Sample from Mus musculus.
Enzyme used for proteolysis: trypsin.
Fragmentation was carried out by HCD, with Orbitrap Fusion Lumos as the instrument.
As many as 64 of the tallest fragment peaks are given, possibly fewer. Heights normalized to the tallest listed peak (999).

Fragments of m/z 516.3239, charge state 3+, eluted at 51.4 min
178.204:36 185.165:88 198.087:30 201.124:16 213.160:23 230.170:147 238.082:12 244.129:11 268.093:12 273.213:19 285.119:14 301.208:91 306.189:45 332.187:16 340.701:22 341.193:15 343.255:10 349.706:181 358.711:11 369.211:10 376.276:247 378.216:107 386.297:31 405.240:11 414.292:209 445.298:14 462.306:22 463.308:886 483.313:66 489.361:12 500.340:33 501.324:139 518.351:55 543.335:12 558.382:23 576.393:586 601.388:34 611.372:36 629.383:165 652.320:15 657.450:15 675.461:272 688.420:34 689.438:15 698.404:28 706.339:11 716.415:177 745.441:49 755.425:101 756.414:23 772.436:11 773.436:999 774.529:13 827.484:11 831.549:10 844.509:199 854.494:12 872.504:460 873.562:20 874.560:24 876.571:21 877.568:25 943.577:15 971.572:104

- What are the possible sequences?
  (+229.16)-AISQSGVVISK(+229.16) (0.99)

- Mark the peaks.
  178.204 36 unknown
185.165 88 int VI-CO
198.087 30 unknown
201.124 16 int IS
213.160 23 int VI
230.170 147 cleaved tag
238.082 12 unknown
244.129 11 int SGV
268.093 12 unknown
273.213 19 a1
285.119 14 unknown
301.208 91 b1
306.189 45 unknown
332.187 16 unknown
340.701 22 unknown
341.193 15 unknown
343.255 10 unknown
349.706 181 unknown
358.711 11 unknown
369.211 10 unknown
376.276 247 y1
378.216 107 unknown
386.297 31 a2
405.240 11 unknown
414.292 209 b2
445.298 14 y2-H2O
462.306 22 unknown
463.308 886 y2
483.313 66 b3-H2O
489.361 12 unknown
500.340 33 unknown
501.324 139 b3
518.351 55 unknown
543.335 12 unknown
558.382 23 y3-H2O
576.393 586 y3
601.388 34 a4
611.372 36 b4-H2O
629.383 165 b4
652.320 15 unknown
657.450 15 y4-H2O
675.461 272 y4
688.420 34 a5
689.438 15 unknown
698.404 28 b5-H2O
706.339 11 unknown
716.415 177 b5
745.441 49 a6
755.425 101 b6-H2O
756.414 23 b6-NH3
772.436 11 unknown
773.436 999 b6
774.529 13 y5
827.484 11 unknown
831.549 10 y6
844.509 199 a7
854.494 12 b7-H2O
872.504 460 b7
873.562 20 unknown
874.560 24 unknown
876.571 21 unknown
877.568 25 unknown
943.577 15 a8
971.572 104 b8